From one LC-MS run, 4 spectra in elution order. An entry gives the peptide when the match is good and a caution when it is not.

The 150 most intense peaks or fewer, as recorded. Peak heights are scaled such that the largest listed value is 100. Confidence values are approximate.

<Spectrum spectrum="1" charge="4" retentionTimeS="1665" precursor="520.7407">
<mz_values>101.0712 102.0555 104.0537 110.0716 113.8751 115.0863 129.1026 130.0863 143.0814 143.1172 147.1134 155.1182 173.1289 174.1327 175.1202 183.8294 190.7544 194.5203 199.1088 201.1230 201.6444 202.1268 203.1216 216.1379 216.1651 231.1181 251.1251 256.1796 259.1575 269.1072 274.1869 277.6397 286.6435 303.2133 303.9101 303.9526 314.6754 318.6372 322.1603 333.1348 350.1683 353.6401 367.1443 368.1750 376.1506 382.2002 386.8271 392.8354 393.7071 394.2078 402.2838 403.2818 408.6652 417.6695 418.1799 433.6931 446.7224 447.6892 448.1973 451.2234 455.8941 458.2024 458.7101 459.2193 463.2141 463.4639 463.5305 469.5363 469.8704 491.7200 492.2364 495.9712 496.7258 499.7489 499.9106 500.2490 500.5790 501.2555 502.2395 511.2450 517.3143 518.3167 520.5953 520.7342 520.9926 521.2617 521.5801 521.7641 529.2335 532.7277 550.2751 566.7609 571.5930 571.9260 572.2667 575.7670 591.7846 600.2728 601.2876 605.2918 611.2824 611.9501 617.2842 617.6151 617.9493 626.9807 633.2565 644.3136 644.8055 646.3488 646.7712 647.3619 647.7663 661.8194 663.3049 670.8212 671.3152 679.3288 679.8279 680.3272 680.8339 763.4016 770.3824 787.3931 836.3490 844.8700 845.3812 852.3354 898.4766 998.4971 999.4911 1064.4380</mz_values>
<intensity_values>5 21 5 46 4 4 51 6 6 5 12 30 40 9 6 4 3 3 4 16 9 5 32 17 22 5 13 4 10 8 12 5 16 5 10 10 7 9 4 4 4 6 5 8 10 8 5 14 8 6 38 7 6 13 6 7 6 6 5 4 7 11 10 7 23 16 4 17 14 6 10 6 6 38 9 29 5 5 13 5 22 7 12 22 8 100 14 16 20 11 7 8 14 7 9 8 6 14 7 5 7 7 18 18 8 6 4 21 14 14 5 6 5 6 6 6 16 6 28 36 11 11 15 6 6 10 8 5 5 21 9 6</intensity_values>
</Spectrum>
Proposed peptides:
#1 VMHTQC(cam)HSTPDS(-h2o)AEDVRK	more likely than not
#2 VMHTQC(cam)HSTPDSAE(-h2o)DVRK	less likely
Too few site-determining ions to place the modification firmly.
Fragment ions (best match): 147.1134 -> y1+; 303.2133 -> y2+; 402.2838 -> y3+; 201.6444 -> y3++; 517.3143 -> y4+; 259.1575 -> y4++; 646.3488 -> y5+; 393.7071 -> y7++; 451.2234 -> y8++; 998.4971 -> y9+; 499.7489 -> y9++; 550.2751 -> y10++; 571.5930 -> y15+++; 617.2842 -> y16+++; 463.2141 -> y16++++; 495.9712 -> y17++++; 231.1181 -> b2+; 368.1750 -> b3+; 447.6892 -> b7++; 647.7663 -> b11++; 129.1026 -> y1-H2O+; 130.0863 -> y1-NH3+; 314.6754 -> y5-H2O++; 350.1683 -> b3-H2O+; 1064.4380 -> b9-H2O+; 532.7277 -> b9-H2O++; 203.1216 -> a2+; 500.2490 -> int. EDVR; 101.0712 -> imm Q; 102.0555 -> imm E; 104.0537 -> imm M; 110.0716 -> imm H; 394.2078 -> y7++ 13C; 463.4639 -> y16++++ 13C; 501.2555 -> int. EDVR 13C; 518.3167 -> y4+ 13C; 571.9260 -> y15+++ 13C; 617.6151 -> y16+++ 13C; 617.9493 -> y16+++ 13C2

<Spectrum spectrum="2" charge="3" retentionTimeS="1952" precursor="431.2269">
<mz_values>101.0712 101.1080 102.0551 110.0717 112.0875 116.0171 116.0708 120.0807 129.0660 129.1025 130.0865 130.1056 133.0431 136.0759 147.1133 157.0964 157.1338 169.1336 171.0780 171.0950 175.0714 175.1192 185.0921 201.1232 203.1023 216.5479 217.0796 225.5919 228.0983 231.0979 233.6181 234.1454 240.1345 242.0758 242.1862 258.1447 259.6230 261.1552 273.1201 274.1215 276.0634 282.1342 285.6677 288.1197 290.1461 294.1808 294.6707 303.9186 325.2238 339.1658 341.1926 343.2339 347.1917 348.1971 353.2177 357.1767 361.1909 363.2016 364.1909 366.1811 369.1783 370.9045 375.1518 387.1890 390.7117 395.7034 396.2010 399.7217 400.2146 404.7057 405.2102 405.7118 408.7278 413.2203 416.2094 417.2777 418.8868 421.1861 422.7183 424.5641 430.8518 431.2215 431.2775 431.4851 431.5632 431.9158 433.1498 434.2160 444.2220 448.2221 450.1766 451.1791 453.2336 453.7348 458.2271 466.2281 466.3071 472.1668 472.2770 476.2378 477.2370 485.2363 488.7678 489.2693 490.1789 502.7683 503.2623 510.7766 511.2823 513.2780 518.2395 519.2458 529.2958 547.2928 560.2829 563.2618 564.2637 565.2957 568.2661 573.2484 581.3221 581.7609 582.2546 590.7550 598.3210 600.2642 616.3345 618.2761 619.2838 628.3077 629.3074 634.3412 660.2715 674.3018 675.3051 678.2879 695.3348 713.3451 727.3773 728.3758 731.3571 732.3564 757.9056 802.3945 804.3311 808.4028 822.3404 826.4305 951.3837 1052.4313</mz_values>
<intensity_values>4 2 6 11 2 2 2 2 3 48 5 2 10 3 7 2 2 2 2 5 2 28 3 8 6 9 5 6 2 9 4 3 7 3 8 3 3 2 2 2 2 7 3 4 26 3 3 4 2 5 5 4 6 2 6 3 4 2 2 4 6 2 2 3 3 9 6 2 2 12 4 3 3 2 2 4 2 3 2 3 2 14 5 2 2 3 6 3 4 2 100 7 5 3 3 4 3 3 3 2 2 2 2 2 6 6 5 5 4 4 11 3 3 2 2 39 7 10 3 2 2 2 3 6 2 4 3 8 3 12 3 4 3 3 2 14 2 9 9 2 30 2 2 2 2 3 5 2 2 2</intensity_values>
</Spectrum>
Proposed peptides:
#1 PSSPPVVDTAHGK	highly likely
Fragment ions: 147.1133 -> y1+; 341.1926 -> y3+; 513.2780 -> y5+; 628.3077 -> y6+; 727.3773 -> y7+; 364.1909 -> y7++; 826.4305 -> y8+; 510.7766 -> y10++; 185.0921 -> b2+; 369.1783 -> b4+; 466.2281 -> b5+; 565.2957 -> b6+; 129.1025 -> y1-H2O+; 130.0865 -> y1-NH3+; 448.2221 -> b5-H2O+; 547.2928 -> b6-H2O+; 157.0964 -> a2+; 101.1080 -> imm K; 110.0717 -> imm H; 130.1056 -> y1-H2O+ 13C; 511.2823 -> y10++ 13C; 629.3074 -> y6+ 13C; 728.3758 -> y7+ 13C

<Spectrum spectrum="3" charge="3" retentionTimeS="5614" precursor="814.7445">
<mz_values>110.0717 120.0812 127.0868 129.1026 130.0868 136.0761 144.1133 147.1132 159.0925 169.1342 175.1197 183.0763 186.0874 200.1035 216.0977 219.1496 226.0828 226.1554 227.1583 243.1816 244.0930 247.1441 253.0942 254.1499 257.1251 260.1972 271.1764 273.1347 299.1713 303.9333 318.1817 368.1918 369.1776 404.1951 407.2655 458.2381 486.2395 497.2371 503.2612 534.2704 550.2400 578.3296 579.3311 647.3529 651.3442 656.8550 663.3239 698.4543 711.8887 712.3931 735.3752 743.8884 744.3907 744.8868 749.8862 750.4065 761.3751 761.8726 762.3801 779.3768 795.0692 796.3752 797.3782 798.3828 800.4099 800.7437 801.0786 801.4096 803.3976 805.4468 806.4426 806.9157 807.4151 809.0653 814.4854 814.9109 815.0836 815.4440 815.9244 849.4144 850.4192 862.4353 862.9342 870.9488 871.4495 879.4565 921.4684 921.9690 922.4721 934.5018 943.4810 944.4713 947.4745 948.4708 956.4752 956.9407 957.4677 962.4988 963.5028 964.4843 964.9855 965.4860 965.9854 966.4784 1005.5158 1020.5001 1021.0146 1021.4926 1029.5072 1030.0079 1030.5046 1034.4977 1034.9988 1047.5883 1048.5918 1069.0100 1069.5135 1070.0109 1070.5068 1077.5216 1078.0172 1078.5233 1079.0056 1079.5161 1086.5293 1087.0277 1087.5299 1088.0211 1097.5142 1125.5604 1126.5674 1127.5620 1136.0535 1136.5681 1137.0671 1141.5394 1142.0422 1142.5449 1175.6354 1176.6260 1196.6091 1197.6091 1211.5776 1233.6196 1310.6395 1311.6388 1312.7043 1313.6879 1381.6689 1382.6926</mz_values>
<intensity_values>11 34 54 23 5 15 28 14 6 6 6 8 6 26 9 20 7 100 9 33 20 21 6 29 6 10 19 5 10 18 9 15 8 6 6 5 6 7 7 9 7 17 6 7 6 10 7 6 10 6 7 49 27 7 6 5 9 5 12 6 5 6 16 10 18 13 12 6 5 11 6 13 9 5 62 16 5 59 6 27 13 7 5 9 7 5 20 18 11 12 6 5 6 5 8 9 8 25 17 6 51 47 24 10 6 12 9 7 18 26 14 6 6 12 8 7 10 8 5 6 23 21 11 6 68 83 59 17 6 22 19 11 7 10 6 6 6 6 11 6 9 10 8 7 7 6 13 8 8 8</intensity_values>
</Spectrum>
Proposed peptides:
#1 K(carb)VNESTQNWHQLENIGNFIK	highly likely
Fragment ions: 147.1132 -> y1+; 260.1972 -> y2+; 407.2655 -> y3+; 578.3296 -> y5+; 934.5018 -> y8+; 1047.5883 -> y9+; 1175.6354 -> y10+; 1312.7043 -> y11+; 656.8550 -> y11++; 806.9157 -> y13++; 870.9488 -> y14++; 921.4684 -> y15++; 964.9855 -> y16++; 1029.5072 -> y17++; 1086.5293 -> y18++; 1136.0535 -> y19++; 271.1764 -> b2+; 129.1026 -> y1-H2O+; 130.0868 -> y1-NH3+; 862.4353 -> y14-NH3++; 956.4752 -> y16-NH3++; 1020.5001 -> y17-H2O++; 1077.5216 -> y18-H2O++; 1078.0172 -> y18-NH3++; 254.1499 -> b2-NH3+; 127.0868 -> b2-H2O++; 368.1918 -> b3-NH3+; 497.2371 -> b4-NH3+; 144.1133 -> a1+; 243.1816 -> a2+; 809.0653 -> prec-NH3+++; 216.0977 -> int. NE-CO; 226.0828 -> int. NE-H2O; 244.0930 -> int. NE; 110.0717 -> imm H; 120.0812 -> imm F; 159.0925 -> imm W; 579.3311 -> y5+ 13C; 807.4151 -> y13++ 13C; 862.9342 -> y14-NH3++ 13C; 871.4495 -> y14++ 13C; 921.9690 -> y15++ 13C; 922.4721 -> y15++ 13C2; 965.4860 -> y16++ 13C; 965.9854 -> y16++ 13C2; 966.4784 -> y16++ 13C3; 1030.0079 -> y17++ 13C; 1030.5046 -> y17++ 13C2; 1048.5918 -> y9+ 13C; 1078.5233 -> y18-NH3++ 13C; 1087.0277 -> y18++ 13C; 1087.5299 -> y18++ 13C2

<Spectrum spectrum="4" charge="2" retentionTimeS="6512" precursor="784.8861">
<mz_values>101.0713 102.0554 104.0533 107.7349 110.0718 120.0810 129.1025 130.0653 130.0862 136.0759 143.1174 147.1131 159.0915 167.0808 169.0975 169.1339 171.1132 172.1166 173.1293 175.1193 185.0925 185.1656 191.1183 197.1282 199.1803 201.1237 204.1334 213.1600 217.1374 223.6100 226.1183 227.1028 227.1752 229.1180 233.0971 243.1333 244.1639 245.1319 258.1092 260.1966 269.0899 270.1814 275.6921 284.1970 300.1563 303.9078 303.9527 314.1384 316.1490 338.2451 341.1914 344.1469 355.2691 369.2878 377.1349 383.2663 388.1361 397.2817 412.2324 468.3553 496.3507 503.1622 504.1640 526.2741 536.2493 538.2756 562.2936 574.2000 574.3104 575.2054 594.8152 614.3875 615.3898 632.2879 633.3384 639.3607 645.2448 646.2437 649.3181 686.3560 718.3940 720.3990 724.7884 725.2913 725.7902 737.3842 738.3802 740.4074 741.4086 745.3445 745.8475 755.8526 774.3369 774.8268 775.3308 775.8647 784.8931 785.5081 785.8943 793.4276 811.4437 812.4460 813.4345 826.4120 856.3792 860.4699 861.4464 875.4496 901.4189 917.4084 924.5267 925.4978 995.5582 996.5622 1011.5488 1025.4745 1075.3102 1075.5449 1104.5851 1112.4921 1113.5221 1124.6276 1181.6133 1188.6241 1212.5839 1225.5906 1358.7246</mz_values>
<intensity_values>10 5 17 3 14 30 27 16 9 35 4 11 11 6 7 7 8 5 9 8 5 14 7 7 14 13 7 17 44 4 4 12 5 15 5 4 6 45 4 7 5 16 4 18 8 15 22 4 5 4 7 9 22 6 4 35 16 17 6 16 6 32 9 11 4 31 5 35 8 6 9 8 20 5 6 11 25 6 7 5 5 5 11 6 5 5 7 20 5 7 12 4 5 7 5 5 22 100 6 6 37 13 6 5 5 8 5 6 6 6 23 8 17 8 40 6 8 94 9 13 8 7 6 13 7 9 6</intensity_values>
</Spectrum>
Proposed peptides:
#1 C(pyrocam)MLDAALATLNAHGK	more likely than not
Fragment ions: 147.1131 -> y1+; 204.1334 -> y2+; 341.1914 -> y3+; 412.2324 -> y4+; 526.2741 -> y5+; 639.3607 -> y6+; 740.4074 -> y7+; 811.4437 -> y8+; 924.5267 -> y9+; 995.5582 -> y10+; 1181.6133 -> y12+; 388.1361 -> b3+; 503.1622 -> b4+; 574.2000 -> b5+; 645.2448 -> b6+; 129.1025 -> y1-H2O+; 130.0862 -> y1-NH3+; 793.4276 -> y8-H2O+; 1025.4745 -> b10-H2O+; 775.8647 -> prec-H2O++; 258.1092 -> int. DAA; 300.1563 -> int. LDA; 104.0533 -> imm M; 110.0718 -> imm H; 504.1640 -> b4+ 13C; 575.2054 -> b5+ 13C; 646.2437 -> b6+ 13C; 741.4086 -> y7+ 13C; 812.4460 -> y8+ 13C; 996.5622 -> y10+ 13C

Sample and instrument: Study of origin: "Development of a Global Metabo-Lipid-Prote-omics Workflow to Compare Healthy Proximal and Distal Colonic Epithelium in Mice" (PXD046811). The sample was obtained from Mus musculus. Sample details: genotype: wild type; health: healthy. For digestion, trypsin was used. The peptide ions were fragmented by HCD; the mass spectrometer was Q Exactive HF-X.